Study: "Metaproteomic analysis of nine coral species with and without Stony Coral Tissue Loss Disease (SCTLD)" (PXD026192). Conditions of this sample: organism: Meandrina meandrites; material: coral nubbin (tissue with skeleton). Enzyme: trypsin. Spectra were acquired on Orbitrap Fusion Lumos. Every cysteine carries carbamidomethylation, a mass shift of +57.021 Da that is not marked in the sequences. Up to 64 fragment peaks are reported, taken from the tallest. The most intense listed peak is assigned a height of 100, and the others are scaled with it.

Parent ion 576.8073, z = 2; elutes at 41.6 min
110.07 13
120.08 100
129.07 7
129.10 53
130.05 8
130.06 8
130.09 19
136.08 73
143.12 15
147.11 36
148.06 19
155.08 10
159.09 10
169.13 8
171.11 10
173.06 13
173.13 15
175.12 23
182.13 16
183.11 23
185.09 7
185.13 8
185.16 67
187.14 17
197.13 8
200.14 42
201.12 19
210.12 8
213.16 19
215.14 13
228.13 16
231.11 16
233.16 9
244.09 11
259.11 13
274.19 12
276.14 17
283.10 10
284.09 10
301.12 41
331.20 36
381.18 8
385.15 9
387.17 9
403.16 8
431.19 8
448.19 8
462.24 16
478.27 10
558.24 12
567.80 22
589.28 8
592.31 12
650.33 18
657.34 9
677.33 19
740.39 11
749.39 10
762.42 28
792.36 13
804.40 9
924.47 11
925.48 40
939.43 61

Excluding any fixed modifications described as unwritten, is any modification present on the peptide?
None.

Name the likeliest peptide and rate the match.
QVYGLNFPSK (very strong, 99%)

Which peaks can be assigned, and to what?
120.08 [F immonium], 129.10 [y1-H2O], 130.09 [y1-NH3], 136.08 [Y immonium], 147.11 [y1], 200.14 [a2], 210.12 [b2-H2O], 228.13 [b2], 331.20 [y3], 431.19 [b4-NH3], 478.27 [y4], 567.80 [precursor-H2O^2], 592.31 [y5], 657.34 [b6-H2O], 762.42 [y7], 804.40 [b7-H2O], 925.48 [y8]

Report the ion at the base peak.
m/z 120.08 is identified as F immonium, representing the immonium ion of phenylalanine.

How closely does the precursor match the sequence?
The expected m/z is 576.8060, making the error +2.2 ppm.